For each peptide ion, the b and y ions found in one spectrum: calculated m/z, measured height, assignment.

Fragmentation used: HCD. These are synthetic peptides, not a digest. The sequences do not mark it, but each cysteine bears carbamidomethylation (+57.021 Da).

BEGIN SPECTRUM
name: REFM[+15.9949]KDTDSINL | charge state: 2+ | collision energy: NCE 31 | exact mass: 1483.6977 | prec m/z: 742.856
n | mass/charge | RA | ion
1 | 246.145 | 87 | y2
2 | 462.716 | 30 | b7++
3 | 520.229 | 100 | b8++
4 | 563.745 | 50 | b9++
5 | 580.255 | 55 | b4
6 | 620.287 | 66 | b10++
7 | 677.309 | 74 | b11++
8 | 708.350 | 28 | b5
9 | 823.377 | 62 | b6
10 | 1039.451 | 74 | b8
11 | 1126.483 | 47 | b9
12 | 1239.567 | 59 | b10
END SPECTRUM

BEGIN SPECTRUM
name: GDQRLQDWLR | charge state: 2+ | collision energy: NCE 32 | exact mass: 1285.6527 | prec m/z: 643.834
n | mass/charge | RA | ion
1 | 175.119 | 16 | y1
2 | 288.203 | 2 | y2
3 | 457.215 | 1 | b4
4 | 474.282 | 29 | y3
5 | 557.809 | 100 | y8++
6 | 589.309 | 3 | y4
7 | 698.358 | 2 | b6
8 | 717.368 | 4 | y5
9 | 813.385 | 22 | b7
10 | 830.452 | 7 | y6
11 | 999.464 | 5 | b8
12 | 1112.548 | 3 | b9
END SPECTRUM

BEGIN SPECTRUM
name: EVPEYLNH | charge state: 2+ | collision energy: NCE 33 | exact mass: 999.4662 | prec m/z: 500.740
n | mass/charge | RA | ion
1 | 156.077 | 44 | y1
2 | 229.118 | 23 | b2
3 | 270.120 | 40 | y2
4 | 383.204 | 18 | y3
5 | 386.685 | 100 | y6++
6 | 546.267 | 48 | y4
7 | 618.277 | 12 | b5
8 | 675.310 | 40 | y5
9 | 772.362 | 42 | y6
10 | 871.431 | 5 | y7
END SPECTRUM

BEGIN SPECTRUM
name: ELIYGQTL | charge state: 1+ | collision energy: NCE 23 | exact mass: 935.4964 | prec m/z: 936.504
n | mass/charge | RA | ion
1 | 233.150 | 5 | y2
2 | 243.134 | 12 | b2
3 | 356.218 | 39 | b3
4 | 361.208 | 15 | y3
5 | 418.230 | 11 | y4
6 | 519.281 | 26 | b4
7 | 576.303 | 14 | b5
8 | 581.293 | 100 | y5
9 | 694.377 | 33 | y6
10 | 704.361 | 66 | b6
11 | 805.409 | 62 | b7
END SPECTRUM

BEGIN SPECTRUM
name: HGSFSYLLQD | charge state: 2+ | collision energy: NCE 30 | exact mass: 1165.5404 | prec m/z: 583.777
n | mass/charge | RA | ion
1 | 134.045 | 6 | y1
2 | 195.088 | 3 | b2
3 | 262.103 | 43 | y2
4 | 282.120 | 2 | b3
5 | 340.145 | 3 | b6++
6 | 375.187 | 9 | y3
7 | 396.687 | 11 | b7++
8 | 429.188 | 4 | b4
9 | 453.229 | 3 | b8++
10 | 488.271 | 1 | y4
11 | 516.220 | 9 | b5
12 | 679.283 | 53 | b6
13 | 792.367 | 100 | b7
14 | 905.452 | 37 | b8
END SPECTRUM

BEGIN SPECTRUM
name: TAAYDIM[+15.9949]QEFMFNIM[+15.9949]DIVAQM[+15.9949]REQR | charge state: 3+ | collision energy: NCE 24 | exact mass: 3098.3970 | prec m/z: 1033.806
n | mass/charge | RA | ion
1 | 173.092 | 48 | b2
2 | 175.119 | 23 | y1
3 | 244.129 | 100 | b3
4 | 407.193 | 17 | b4
5 | 522.219 | 45 | b5
6 | 635.304 | 20 | b6
7 | 704.837 | 17 | y11++
8 | 782.339 | 20 | b7
9 | 818.401 | 41 | y13++
10 | 891.935 | 43 | y14++
11 | 957.455 | 28 | y15++
12 | 1030.989 | 42 | y16++
13 | 1095.511 | 45 | y17++
14 | 1159.540 | 39 | y18++
15 | 1233.058 | 71 | y19++
16 | 1289.600 | 17 | y20++
17 | 1347.113 | 49 | y21++
END SPECTRUM

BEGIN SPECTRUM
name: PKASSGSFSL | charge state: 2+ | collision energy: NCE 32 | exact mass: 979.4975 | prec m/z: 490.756
n | mass/charge | RA | ion
1 | 132.102 | 55 | y1
2 | 219.134 | 100 | y2
3 | 226.155 | 32 | b2
4 | 297.192 | 7 | b3
5 | 308.158 | 2 | b7++
6 | 381.693 | 4 | b8++
7 | 384.224 | 6 | b4
8 | 425.209 | 9 | b9++
9 | 471.256 | 7 | b5
10 | 510.256 | 3 | y5
11 | 528.278 | 8 | b6
12 | 597.288 | 19 | y6
13 | 615.310 | 43 | b7
14 | 755.357 | 2 | y8
15 | 762.378 | 53 | b8
16 | 849.410 | 31 | b9
17 | 883.452 | 6 | y9
END SPECTRUM

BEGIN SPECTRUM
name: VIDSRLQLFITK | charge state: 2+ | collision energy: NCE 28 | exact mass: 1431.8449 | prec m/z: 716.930
n | mass/charge | RA | ion
1 | 147.113 | 26 | y1
2 | 213.160 | 8 | b2
3 | 248.160 | 79 | y2
4 | 328.187 | 2 | b3
5 | 361.245 | 24 | y3
6 | 406.735 | 4 | b7++
7 | 463.277 | 13 | b8++
8 | 508.313 | 16 | y4
9 | 536.811 | 19 | b9++
10 | 553.340 | 100 | y9++
11 | 571.320 | 4 | b5
12 | 593.353 | 4 | b10++
13 | 610.854 | 9 | y10++
14 | 621.397 | 7 | y5
15 | 643.877 | 14 | b11++
16 | 667.396 | 6 | y11++
17 | 684.404 | 3 | b6
18 | 749.456 | 1 | y6
19 | 812.462 | 13 | b7
20 | 862.540 | 3 | y7
21 | 925.547 | 24 | b8
22 | 1072.615 | 40 | b9
23 | 1105.673 | 2 | y9
24 | 1185.699 | 44 | b10
25 | 1220.700 | 7 | y10
26 | 1286.747 | 17 | b11
END SPECTRUM

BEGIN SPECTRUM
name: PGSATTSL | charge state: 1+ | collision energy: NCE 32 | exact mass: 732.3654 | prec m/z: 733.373
n | mass/charge | RA | ion
1 | 155.081 | 38 | b2
2 | 219.134 | 22 | y2
3 | 242.114 | 83 | b3
4 | 313.151 | 100 | b4
5 | 320.182 | 10 | y3
6 | 414.198 | 57 | b5
7 | 421.229 | 6 | y4
8 | 515.246 | 32 | b6
9 | 602.278 | 21 | b7
END SPECTRUM

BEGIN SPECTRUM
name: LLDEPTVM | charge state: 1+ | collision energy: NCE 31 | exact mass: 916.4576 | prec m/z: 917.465
n | mass/charge | RA | ion
1 | 150.058 | 3 | y1
2 | 227.175 | 12 | b2
3 | 249.127 | 23 | y2
4 | 342.202 | 32 | b3
5 | 350.174 | 6 | y3
6 | 447.227 | 100 | y4
7 | 471.245 | 20 | b4
8 | 568.298 | 3 | b5
9 | 576.270 | 3 | y5
10 | 669.345 | 6 | b6
11 | 768.414 | 5 | b7
END SPECTRUM

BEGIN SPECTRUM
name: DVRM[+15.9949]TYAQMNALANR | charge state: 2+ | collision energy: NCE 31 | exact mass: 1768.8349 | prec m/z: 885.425
n | mass/charge | RA | ion
1 | 175.119 | 26 | y1
2 | 215.103 | 4 | b2
3 | 289.162 | 4 | y2
4 | 360.199 | 11 | y3
5 | 371.204 | 13 | b3
6 | 473.283 | 6 | y4
7 | 491.227 | 2 | b8++
8 | 544.320 | 6 | y5
9 | 613.768 | 2 | b10++
10 | 649.287 | 4 | b11++
11 | 658.363 | 6 | y6
12 | 778.377 | 4 | y13++
13 | 789.404 | 11 | y7
14 | 827.911 | 100 | y14++
15 | 917.462 | 15 | y8
16 | 988.499 | 13 | y9
17 | 1151.563 | 21 | y10
18 | 1252.610 | 11 | y11
19 | 1399.646 | 4 | y12
END SPECTRUM

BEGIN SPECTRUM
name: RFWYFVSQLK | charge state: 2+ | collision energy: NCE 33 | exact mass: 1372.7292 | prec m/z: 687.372
n | mass/charge | RA | ion
1 | 147.113 | 73 | y1
2 | 260.197 | 63 | y2
3 | 400.698 | 12 | b5++
4 | 450.232 | 11 | b6++
5 | 475.287 | 35 | y4
6 | 490.256 | 9 | b3
7 | 493.748 | 10 | b7++
8 | 653.319 | 52 | b4
9 | 721.424 | 8 | y6
10 | 800.388 | 95 | b5
11 | 899.456 | 61 | b6
12 | 986.488 | 55 | b7
13 | 1114.547 | 100 | b8
14 | 1227.631 | 24 | b9
END SPECTRUM